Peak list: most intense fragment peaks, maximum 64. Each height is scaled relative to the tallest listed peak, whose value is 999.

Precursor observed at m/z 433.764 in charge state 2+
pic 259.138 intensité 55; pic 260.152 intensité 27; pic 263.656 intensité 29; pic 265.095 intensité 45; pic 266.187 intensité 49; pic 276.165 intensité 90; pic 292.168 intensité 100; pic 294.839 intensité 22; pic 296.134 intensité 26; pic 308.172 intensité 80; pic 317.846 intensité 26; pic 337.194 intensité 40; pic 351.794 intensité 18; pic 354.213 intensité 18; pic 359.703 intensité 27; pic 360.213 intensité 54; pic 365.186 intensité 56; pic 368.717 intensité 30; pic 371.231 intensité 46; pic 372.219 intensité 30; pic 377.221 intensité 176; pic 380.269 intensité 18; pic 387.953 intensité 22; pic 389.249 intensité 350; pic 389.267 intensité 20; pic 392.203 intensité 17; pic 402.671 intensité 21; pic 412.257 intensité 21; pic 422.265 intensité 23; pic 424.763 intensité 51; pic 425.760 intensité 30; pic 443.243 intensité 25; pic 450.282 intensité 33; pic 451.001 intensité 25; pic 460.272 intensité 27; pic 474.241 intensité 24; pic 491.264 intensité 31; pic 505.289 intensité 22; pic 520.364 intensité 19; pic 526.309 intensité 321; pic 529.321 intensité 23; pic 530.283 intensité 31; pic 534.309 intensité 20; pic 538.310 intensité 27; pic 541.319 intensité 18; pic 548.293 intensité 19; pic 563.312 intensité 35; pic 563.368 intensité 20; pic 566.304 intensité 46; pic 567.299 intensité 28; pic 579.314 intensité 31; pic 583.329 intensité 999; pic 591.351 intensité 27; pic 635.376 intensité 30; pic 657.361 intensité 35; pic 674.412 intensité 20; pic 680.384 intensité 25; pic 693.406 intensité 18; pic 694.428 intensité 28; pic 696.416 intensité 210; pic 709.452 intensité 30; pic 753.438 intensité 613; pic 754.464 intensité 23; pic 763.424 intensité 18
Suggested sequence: LGLGHLTR
Confidence: high
Could also be: n/a
Matched intensity: 71%
Protein match: Porphobilinogen deaminase (hemC, B8GXG1)
Protein's organism: Caulobacter vibrioides
Order not shown by the fragments: T7-R8
Assigned peaks:
259.14,y2-17
263.66,y4^2
266.19,b3-18
276.17,y2
292.17,y5^2
308.17,internal LGH
372.22,y3-17
377.22,y7^2
389.25,y3
424.76,prec-18^2
526.31,y4
566.30,y5-17
583.33,y5
696.42,y6
753.44,y7

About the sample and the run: The sample was taken from Caulobacter vibrioides NA1000. The sample: strain: NA1000; medium: PYE. The protease used was trypsin. MS instrument: timsTOF Pro.